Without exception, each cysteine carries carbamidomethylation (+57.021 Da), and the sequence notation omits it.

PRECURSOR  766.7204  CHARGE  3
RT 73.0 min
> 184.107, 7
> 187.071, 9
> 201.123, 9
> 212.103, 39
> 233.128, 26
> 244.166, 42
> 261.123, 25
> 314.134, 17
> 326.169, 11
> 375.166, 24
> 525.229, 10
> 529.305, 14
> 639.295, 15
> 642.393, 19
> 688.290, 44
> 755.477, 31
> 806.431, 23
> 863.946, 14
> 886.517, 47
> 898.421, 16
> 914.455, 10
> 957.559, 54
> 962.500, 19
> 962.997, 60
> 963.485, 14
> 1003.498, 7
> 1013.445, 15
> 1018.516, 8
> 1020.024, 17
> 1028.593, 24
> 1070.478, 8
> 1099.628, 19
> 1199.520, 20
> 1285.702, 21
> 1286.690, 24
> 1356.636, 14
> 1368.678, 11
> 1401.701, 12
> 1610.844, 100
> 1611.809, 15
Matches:
  YPNPTDPLN(deam)GEAAAMLLREPK, highly likely, 90%
PTMs: deamidation on N9 | Precursor error: +1.4 ppm | Backbone bonds with an ion: 13 of 20 | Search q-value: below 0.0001 | Source protein: UBC core domain-containing protein (SMACR_06996, A0A8S8ZRU0) | Species: Sordaria macrospora
Ions assigned: 184.107: int PN-CO, 187.071: int GE, 212.103: int PN, 233.128: a(2), 244.166: y(2), 261.123: b(2), 314.134: int PTD, 326.169: int DPL, 375.166: b(3), 525.229: int PNPTD, 529.305: y(4), 639.295: int PTDPLN(deam), 642.393: y(5), 688.290: b(6), 755.477: y(6), 886.517: y(7), 957.559: y(8), 962.500: y(18)^2, 1028.593: y(9), 1070.478: b(10), 1099.628: y(10), 1199.520: b(11), 1285.702: y(12), 1610.844: y(15)

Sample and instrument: Sample species: Sordaria macrospora. The enzyme used for digestion was trypsin.